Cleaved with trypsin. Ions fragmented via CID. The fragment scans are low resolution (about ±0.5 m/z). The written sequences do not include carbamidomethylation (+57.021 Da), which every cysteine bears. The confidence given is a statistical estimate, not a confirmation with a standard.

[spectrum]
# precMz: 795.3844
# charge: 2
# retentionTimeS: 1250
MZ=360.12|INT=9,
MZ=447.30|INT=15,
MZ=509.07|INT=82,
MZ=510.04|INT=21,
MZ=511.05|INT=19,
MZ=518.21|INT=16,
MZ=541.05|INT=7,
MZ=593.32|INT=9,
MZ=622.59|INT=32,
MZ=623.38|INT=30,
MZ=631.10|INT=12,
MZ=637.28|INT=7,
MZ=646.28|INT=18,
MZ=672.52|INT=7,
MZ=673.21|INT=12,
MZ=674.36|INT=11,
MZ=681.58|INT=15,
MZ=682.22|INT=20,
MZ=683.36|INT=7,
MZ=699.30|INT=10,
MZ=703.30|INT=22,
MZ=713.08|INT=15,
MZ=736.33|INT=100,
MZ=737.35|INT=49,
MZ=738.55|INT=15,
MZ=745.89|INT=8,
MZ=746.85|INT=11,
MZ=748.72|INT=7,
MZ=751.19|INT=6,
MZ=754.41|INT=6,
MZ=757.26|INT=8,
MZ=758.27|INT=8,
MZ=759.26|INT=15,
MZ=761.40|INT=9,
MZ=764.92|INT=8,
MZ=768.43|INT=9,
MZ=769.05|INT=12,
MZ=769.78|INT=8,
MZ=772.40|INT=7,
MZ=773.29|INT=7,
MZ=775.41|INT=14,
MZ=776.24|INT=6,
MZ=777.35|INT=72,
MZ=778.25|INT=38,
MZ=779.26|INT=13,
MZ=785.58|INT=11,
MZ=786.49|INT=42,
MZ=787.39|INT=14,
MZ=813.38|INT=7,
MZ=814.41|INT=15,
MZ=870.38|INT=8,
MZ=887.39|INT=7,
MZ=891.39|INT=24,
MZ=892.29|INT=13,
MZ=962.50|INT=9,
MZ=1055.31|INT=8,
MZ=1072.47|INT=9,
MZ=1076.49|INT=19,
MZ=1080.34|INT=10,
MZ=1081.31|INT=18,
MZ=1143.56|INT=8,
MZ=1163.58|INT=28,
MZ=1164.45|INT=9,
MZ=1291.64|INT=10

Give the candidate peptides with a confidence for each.
NLAQSNATSGGAASGGAR [99%]

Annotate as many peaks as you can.
- 360.12: y4
- 447.30: y5
- 518.21: y6
- 637.28: y15-H2O^2
- 646.28: y8
- 682.22: b7-NH3
- 683.36: b7-NH3 isotope
- 699.30: b7
- 703.30: y9
- 786.49: precursor-H2O^2
- 870.38: b9-NH3
- 887.39: b9
- 891.39: y11
- 892.29: y11 isotope
- 962.50: y12
- 1072.47: b12
- 1076.49: y13
- 1143.56: b13
- 1163.58: y14
- 1164.45: y14 isotope
- 1291.64: y15

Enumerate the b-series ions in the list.
b7, b9, b12 and b13.